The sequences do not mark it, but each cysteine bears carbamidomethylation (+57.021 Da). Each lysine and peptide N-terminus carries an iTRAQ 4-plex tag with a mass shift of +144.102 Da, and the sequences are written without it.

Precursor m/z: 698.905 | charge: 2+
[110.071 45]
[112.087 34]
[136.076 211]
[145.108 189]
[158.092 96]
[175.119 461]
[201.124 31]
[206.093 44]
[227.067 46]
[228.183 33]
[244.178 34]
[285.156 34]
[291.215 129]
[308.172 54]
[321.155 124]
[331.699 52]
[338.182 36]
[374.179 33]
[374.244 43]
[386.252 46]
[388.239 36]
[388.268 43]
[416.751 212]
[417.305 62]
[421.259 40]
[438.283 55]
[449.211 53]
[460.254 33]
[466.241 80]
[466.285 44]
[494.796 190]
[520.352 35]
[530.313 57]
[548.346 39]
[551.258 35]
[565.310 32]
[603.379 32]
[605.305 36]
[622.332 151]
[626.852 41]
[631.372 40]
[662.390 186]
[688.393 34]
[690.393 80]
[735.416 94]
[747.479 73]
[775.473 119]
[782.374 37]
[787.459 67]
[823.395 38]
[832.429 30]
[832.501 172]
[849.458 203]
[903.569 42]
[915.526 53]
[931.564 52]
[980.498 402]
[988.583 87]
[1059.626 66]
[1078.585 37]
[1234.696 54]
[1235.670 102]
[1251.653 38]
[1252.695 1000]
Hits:
* KMNLGVGAYR, high
Formula: C56[13C]6H105N17[15N]2O15S
Calculated mass: 1395.7900 Da
Share of listed intensity explained: 61%
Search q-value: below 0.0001
Measured neutral mass: 1395.795 Da
Residues whose order the peaks leave open: none
Fragment matches:
[110.071 45] "none"
[112.087 34] "imm. R-NH3"
[136.076 211] "imm. Y"
[145.108 189] "intact tag"
[158.092 96] "y(1)-NH3"
[175.119 461] "y(1)"
[201.124 31] "none"
[206.093 44] "none"
[227.067 46] "none"
[228.183 33] "none"
[244.178 34] "none"
[285.156 34] "int(NLG)"
[291.215 129] "none"
[308.172 54] "none"
[321.155 124] "y(2)-NH3"
[331.699 52] "none"
[338.182 36] "y(2)"
[374.179 33] "none"
[374.244 43] "none"
[386.252 46] "none"
[388.239 36] "none"
[388.268 43] "none"
[416.751 212] "b(5)++"
[417.305 62] "b(1)"
[421.259 40] "none"
[438.283 55] "none"
[449.211 53] "y(4)-NH3"
[460.254 33] "none"
[466.241 80] "y(4)"
[466.285 44] "b(6)++"
[494.796 190] "b(7)++"
[520.352 35] "a(2)"
[530.313 57] "b(8)++"
[548.346 39] "b(2)"
[551.258 35] "none"
[565.310 32] "y(5)"
[603.379 32] "none"
[605.305 36] "y(6)-NH3"
[622.332 151] "y(6)"
[626.852 41] "none"
[631.372 40] "none"
[662.390 186] "b(3)"
[688.393 34] "none"
[690.393 80] "parent-NH3++"
[735.416 94] "y(7)"
[747.479 73] "a(4)"
[775.473 119] "b(4)"
[782.374 37] "none"
[787.459 67] "none"
[823.395 38] "none"
[832.429 30] "y(8)-NH3"
[832.501 172] "b(5)"
[849.458 203] "y(8)"
[903.569 42] "a(6)"
[915.526 53] "none"
[931.564 52] "b(6)"
[980.498 402] "y(9)"
[988.583 87] "b(7)"
[1059.626 66] "b(8)"
[1078.585 37] "none"
[1234.696 54] "none"
[1235.670 102] "none"
[1251.653 38] "none"
[1252.695 1000] "none"

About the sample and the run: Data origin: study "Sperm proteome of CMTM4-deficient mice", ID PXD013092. The biological source of the sample is Mus musculus. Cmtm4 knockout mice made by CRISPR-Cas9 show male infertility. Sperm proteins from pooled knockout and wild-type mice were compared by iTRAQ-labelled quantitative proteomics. The sample: material: sperm; itraq mix: Cmtm4 knockout and wild type. The proteins had been digested by trypsin. Spectrometer: Q Exactive.